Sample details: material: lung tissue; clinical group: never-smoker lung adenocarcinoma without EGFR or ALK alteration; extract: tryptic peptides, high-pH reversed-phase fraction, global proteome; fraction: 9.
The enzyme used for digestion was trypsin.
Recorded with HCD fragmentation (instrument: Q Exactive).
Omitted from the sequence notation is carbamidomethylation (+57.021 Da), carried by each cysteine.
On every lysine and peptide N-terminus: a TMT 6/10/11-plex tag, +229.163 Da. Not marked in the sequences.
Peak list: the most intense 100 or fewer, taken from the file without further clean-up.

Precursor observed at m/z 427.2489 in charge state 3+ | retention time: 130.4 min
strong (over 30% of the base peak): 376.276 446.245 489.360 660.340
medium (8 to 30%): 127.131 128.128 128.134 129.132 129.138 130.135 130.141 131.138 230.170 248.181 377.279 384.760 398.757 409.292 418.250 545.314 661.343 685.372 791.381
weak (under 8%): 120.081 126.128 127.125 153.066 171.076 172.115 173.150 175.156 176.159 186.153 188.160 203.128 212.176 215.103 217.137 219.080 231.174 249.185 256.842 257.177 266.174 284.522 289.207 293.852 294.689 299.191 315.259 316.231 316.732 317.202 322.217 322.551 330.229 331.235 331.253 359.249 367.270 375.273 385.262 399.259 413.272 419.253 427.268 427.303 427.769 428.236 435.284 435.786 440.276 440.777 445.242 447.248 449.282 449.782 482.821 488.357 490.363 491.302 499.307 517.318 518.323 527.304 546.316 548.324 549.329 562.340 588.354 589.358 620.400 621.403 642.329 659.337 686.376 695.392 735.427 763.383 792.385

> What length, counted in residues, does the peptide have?
7 residues long.

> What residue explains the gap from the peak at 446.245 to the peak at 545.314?
Peak-to-peak difference 99.069; matches valine (V), residue mass 99.068.

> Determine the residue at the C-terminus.
K, lysine.

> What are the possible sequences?
SEVDMLK (near certain, 99%)

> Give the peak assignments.
126.13 is reporter; 127.13 is reporter; 127.13 is reporter; 128.13 is reporter; 128.13 is reporter; 129.13 is reporter; 129.14 is reporter; 130.14 is reporter; 130.14 is reporter; 131.14 is reporter; 215.10 is internal VD; 230.17 is whole tag; 231.17 is whole tag isotope; 289.21 is a1; 317.20 is b1; 359.25 is y1-NH3; 376.28 is y1; 377.28 is y1 isotope; 418.25 is a2; 419.25 is a2 isotope; 446.25 is b2; 447.25 is b2 isotope; 489.36 is y2; 490.36 is y2 isotope; 517.32 is a3; 518.32 is a3 isotope; 527.30 is b3-H2O; 545.31 is b3; 546.32 is b3 isotope; 620.40 is y3; 621.40 is y3 isotope; 642.33 is b4-H2O; 660.34 is b4; 661.34 is b4 isotope; 735.43 is y4; 763.38 is a5; 791.38 is b5; 792.39 is b5 isotope

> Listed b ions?
b1, b2, b3, b4 and b5.

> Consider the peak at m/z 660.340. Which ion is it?
The peak at m/z 660.340 comes from b4, that is, the first 4 residues (SEVD), charge 1+.

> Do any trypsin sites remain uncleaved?
Zero.

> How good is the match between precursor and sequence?
Calculated m/z: 427.2492; error: -0.8 ppm.